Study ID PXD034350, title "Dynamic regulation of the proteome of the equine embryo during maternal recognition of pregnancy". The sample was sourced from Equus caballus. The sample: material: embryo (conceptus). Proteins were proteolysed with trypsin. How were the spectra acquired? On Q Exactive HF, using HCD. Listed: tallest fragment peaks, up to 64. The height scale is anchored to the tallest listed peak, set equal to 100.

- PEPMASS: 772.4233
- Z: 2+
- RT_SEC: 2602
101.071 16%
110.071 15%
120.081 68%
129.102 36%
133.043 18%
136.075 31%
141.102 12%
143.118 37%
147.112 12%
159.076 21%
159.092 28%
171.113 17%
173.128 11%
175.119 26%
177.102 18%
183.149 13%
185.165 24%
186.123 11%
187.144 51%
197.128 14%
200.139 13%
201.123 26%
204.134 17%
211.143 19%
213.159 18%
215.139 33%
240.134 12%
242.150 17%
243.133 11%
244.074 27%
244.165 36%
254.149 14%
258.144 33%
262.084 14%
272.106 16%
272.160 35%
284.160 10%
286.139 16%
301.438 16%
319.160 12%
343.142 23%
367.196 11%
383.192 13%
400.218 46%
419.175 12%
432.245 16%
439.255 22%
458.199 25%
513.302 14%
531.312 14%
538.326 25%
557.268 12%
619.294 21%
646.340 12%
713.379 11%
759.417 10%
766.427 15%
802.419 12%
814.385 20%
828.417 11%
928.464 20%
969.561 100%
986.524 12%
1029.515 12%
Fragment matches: 129.102 = y1-H2O | 133.043 = C(cam) immonium | 147.112 = y1 | 186.123 = y2-H2O | 187.144 = a2 | 197.128 = b2-H2O | 204.134 = y2 | 215.139 = b2 | 286.139 = internal IN[Deamidated]G | 319.160 = y3 | 432.245 = y4 | 439.255 = internal PIID | 531.312 = y5 | 538.326 = internal PIIDV | 646.340 = y6 | 713.379 = y13-NH3++ | 759.417 = y7 | 969.561 = y9
Proposed sequence: TIC[Carbamidomethyl]TVPIIDVIN[Deamidated]GK
ID confidence: near certain
Molecular formula: C68H118N16O22S; Bonds covered: 9 of 13; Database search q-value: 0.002; Protein: Polypeptide N-acetylgalactosaminyltransferase (GALNT7, A0A9L0TI41); Protein's organism: Equus caballus